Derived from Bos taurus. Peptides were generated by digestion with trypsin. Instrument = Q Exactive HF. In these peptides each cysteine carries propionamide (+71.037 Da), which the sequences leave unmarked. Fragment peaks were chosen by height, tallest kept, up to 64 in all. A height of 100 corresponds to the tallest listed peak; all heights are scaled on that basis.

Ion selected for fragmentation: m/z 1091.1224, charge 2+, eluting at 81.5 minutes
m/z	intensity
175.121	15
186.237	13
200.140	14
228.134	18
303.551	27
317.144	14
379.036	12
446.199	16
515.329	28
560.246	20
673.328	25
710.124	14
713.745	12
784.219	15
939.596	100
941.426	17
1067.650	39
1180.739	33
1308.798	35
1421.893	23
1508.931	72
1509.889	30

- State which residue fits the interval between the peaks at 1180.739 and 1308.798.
  Spacing 128.059 -> glutamine (Q), residue mass 128.059.

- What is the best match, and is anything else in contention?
  NIW(diox)NISLQLQPTLIGGILR (strong)

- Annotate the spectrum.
  175.121 y1, 515.329 y5, 939.596 y9, 1067.650 y10, 1180.739 y11, 1308.798 y12, 1421.893 y13, 228.134 b2, 446.199 b3, 560.246 b4, 673.328 b5, 200.140 a2

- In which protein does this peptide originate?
  Glutathione S-transferase kappa (GSTK1, A0AAA9TW47), residues 31 to 49.

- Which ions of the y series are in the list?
  y1, y5, y9, y10, y11, y12 and y13.